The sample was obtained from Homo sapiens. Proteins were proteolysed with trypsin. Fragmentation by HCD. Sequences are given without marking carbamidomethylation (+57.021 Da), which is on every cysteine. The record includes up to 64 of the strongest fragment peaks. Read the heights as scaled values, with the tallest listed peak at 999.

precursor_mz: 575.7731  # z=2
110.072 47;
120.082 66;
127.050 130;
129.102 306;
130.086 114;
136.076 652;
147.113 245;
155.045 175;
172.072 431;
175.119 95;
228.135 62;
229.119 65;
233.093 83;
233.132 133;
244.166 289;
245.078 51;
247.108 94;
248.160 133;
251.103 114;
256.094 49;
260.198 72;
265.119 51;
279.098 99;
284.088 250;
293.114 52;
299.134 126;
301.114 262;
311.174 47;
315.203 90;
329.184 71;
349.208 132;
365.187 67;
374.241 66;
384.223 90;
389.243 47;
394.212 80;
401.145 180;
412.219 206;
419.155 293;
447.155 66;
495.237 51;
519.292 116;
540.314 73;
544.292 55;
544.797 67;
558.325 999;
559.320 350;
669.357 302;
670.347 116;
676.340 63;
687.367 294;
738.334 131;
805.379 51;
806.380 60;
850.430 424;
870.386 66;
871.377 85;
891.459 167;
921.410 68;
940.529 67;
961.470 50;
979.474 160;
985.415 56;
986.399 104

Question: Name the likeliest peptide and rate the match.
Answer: GNEYQ(+0.98)PSNIK - secure

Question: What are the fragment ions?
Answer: y5 at 558.33, Imm-Y at 136.08, b2 at 172.07, y7 at 850.43, y1-H2O at 129.10, y6-H2O at 669.36, y6 at 687.37, b3 at 301.11, b3-NH3 at 284.09, y1 at 147.11, int(PSNI) at 412.22, b2-NH3 at 155.05, y8 at 979.47, int(PSN) at 299.13, y6-NH3 at 670.35, y1-NH3 at 130.09, y5-H2O at 540.31, y2 at 260.20, y3 at 374.24, b4-NH3 at 447.16, int(NI) at 228.14, int(EY) at 293.11, int(EY-CO) at 265.12, y8-H2O at 961.47

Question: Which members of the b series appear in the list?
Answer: b2 and b3.

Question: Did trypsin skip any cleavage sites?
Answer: Zero.

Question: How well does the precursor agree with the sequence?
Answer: That is an error of +1.2 ppm, since the calculated m/z is 575.7724.

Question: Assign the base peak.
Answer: m/z 558.325: y5, the last 5 residues (PSNIK), charge 1+.